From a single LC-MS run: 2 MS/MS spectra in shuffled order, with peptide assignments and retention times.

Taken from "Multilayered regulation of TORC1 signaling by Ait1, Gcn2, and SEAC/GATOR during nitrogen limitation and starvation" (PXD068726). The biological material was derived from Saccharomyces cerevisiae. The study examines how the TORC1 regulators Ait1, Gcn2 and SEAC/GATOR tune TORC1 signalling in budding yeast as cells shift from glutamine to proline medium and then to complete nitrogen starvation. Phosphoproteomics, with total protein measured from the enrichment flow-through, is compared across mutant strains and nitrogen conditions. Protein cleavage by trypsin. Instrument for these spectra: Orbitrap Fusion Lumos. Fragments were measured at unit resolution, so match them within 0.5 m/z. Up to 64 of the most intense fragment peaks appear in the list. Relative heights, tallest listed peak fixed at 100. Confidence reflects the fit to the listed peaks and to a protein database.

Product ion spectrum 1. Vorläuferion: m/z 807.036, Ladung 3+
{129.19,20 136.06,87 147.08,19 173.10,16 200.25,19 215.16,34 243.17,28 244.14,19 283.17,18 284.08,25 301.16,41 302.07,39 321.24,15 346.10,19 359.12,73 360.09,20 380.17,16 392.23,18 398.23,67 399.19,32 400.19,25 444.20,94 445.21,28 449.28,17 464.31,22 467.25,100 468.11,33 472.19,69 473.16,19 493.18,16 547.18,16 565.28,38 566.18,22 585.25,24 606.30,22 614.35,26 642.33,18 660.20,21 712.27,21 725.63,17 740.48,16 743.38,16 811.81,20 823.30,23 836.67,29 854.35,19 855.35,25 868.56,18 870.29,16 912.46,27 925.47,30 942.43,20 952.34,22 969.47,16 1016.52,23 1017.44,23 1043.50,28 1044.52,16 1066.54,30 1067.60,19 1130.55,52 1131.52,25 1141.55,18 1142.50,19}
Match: LENSTDINEYVTAQEFPS[Phospho]PGK
ID confidence: very strong, 99%
Fragment ions:
mz,ion
467.25,y5-H3PO4
444.20,b4
136.06,imm Y
301.16,y3
565.28,y5
215.16,a2
1043.50,y10-H3PO4
243.17,b2
445.21,b4 iso1
614.35,y6-H3PO4
1016.52,b9
823.30,y7-H2O
952.34,y8-NH3
660.20,b6
712.27,y6
942.43,y9-H3PO4
147.08,y1
854.35,b15++
642.33,b6-H2O
283.17,y3-H2O or y5++
1141.55,y10
743.38,y7-H3PO4
969.47,y8
1044.52,y10-H3PO4 iso1
547.18,y5-H2O
Recorded at 120.9 min

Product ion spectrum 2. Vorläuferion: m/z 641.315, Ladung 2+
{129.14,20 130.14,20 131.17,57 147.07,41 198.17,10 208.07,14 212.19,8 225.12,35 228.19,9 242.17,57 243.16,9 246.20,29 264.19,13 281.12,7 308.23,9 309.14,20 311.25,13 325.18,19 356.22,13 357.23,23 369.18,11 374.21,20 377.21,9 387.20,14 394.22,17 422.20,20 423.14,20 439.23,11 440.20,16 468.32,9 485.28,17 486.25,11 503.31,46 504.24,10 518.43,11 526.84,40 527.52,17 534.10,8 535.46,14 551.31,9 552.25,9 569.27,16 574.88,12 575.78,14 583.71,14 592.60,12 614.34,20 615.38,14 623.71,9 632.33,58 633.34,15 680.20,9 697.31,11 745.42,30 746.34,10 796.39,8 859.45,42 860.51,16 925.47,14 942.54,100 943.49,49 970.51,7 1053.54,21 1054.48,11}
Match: LQT[Phospho]NLEEQVK
ID confidence: very strong, 99%
Fragment ions:
mz,ion
942.54,y8-H3PO4
242.17,b2
943.49,y8-H3PO4 iso1
503.31,y4
859.45,y7
147.07,y1
225.12,b2-NH3
745.42,y6
246.20,y2
357.23,y3-NH3
129.14,y1-H2O
374.21,y3
614.34,y5-H2O
423.14,b3
325.18,b3-H3PO4
485.28,y4-H2O
860.51,y7 iso1
356.22,y3-H2O
592.60,precursor-H3PO4++
439.23,b4-H3PO4
746.34,y6 iso1
504.24,y4 iso1
228.19,y2-H2O
Recorded at 80.8 min